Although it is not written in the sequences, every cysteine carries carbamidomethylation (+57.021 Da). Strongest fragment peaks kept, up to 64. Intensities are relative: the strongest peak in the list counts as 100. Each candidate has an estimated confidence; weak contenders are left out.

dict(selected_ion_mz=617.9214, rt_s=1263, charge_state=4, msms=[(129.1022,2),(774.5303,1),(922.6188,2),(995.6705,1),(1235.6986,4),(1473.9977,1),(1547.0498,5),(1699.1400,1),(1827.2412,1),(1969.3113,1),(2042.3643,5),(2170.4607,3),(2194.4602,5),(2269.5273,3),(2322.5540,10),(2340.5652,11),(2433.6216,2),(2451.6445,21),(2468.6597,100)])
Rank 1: KAVKPKAAKPKVVKPKKAAPKKK
Certainty: secure, 99%
Mods: none
Mass error: -0.2 ppm
Explained intensity: 84%
Backbone bonds with an ion: 11 of 22
Protein's organism: Homo sapiens
Neutral mass: 2467.656 Da
Stretches of unproven order: P5-K9, P10-K14, P15-K16, P20-K21
Fragment assignments: 2468.66: precursor; 2340.57: y22; 2322.55: b22; 1547.05: y14; 2042.36: y19; 2194.46: b21; 2269.53: y21; 2170.46: y20; 922.62: b9; 129.10: y1-H2O; 995.67: y9; 1699.14: b16; 1827.24: b17; 1474.00: b14; 1969.31: b19

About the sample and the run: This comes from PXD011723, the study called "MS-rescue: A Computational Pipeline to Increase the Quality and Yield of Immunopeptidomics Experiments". organism=Homo sapiens. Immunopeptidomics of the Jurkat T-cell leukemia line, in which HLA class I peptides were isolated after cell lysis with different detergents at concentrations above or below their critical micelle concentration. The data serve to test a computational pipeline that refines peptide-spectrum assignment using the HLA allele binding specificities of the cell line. The sample: strain: Jurkat; material: cells; health: T-cell acute lymphoblastic leukemia; treatment: lysis with sodium deoxycholate; dose: 0.25% (w/v); extract: HLA class I immunoprecipitation (W6/32); fraction: pooled odd fractions. No protease step here; the peptides were measured undigested. Measured on Orbitrap Fusion Lumos.